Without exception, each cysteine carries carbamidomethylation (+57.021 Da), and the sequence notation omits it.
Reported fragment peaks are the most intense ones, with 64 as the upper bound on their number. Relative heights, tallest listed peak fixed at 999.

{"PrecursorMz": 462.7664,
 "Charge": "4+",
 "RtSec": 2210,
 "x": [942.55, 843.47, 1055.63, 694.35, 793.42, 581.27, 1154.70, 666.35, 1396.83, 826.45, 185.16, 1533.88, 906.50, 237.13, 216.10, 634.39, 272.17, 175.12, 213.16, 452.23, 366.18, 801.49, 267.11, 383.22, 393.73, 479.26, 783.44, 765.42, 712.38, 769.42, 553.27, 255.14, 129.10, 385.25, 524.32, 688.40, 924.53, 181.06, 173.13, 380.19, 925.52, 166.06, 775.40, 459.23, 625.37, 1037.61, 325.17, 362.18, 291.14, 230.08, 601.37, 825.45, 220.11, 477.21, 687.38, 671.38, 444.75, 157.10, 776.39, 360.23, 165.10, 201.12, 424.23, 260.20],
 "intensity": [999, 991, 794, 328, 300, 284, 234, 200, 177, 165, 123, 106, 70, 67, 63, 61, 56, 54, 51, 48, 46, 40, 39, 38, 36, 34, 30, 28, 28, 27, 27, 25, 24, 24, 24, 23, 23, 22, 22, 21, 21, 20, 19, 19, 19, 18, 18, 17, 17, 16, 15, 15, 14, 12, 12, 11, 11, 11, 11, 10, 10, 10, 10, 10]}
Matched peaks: 129.10 -> int VG-CO, 157.10 -> int VG, 175.12 -> y1, 185.16 -> int IV-CO, 213.16 -> int IV, 216.10 -> b2, 237.13 -> int VH, 255.14 -> y2-NH3, 267.11 -> int HE, 272.17 -> y2, 291.14 -> b5 2+, 362.18 -> int HEI-H2O, 366.18 -> int VHE, 380.19 -> int HEI, 385.25 -> y3, 393.73 -> y7 2+, 424.23 -> a4, 444.75 -> b8-H2O 2+, 452.23 -> b4, 479.26 -> int VHEI, 553.27 -> a5, 581.27 -> b5, 625.37 -> y5-NH3, 634.39 -> y12 2+, 666.35 -> a6, 694.35 -> b6, 769.42 -> y7-NH3, 775.40 -> b7-H2O, 776.39 -> b7-NH3, 793.42 -> b7, 826.45 -> y8-NH3, 843.47 -> y8, 906.50 -> b8, 924.53 -> y9-H2O, 925.52 -> y9-NH3, 942.55 -> y9, 1055.63 -> y10, 1154.70 -> y11, 1396.83 -> y13, 1533.88 -> y14
Rank 1: SQVHEIVLVGGSTRIPR (firm)
Molecular formula: C80H138N26O24
Calculated monoisotopic mass: 1847.0377 Da
Explained intensity: 92%
Protein: Heat shock protein 70 (SMACR_08900, A0A8S8ZGZ7)
Position in protein: 327-343
Taxon: Sordaria macrospora
Measured neutral mass: 1847.036 Da
Stretches of unproven order: S1-Q2, G11-R14

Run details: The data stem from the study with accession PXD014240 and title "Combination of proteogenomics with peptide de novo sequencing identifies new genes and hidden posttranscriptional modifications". Material from Sordaria macrospora was analysed. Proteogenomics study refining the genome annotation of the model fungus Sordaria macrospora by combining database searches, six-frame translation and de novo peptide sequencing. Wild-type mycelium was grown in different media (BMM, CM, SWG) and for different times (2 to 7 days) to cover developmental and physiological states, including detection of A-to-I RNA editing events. Conditions of this sample: strain: R19027 (wild type); genotype: wild type; genome: PRJNA391581; material: mycelium; time: 7 days; medium: BMM liquid medium; method: trypsin digestion, pH 8. Digest: trypsin.